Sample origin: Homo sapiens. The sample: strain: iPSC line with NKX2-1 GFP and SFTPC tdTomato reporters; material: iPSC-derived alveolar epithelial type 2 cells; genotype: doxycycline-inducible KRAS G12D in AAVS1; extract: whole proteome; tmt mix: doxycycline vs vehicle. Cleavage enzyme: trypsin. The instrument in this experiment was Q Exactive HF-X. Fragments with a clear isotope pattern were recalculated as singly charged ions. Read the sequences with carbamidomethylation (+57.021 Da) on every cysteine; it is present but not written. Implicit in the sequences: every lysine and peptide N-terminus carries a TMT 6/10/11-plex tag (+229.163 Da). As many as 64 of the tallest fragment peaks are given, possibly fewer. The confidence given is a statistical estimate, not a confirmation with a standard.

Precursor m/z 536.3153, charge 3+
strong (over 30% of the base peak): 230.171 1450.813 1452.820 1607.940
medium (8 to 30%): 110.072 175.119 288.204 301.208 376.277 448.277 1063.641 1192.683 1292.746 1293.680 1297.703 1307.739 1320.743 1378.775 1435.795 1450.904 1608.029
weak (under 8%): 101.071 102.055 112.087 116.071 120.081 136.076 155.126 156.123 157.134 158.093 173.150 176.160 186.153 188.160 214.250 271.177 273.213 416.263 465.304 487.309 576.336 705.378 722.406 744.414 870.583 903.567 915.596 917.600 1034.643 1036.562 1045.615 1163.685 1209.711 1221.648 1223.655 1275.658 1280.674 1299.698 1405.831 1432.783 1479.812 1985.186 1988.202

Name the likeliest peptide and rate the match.
AFQEKEQLR (almost certain)

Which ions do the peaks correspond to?
mz,ion
101.071,imm Q
102.055,imm E
112.087,imm R-NH3
120.081,imm F
158.093,y1-NH3
175.119,y1
230.171,whole tag
271.177,y2-NH3
273.213,a1
288.204,y2
301.208,b1
416.263,y3
448.277,b2
576.336,b3
705.378,b4
1045.615,b5-NH3

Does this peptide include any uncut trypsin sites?
After K5; 1 in total.

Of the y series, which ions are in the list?
y1, y2 and y3.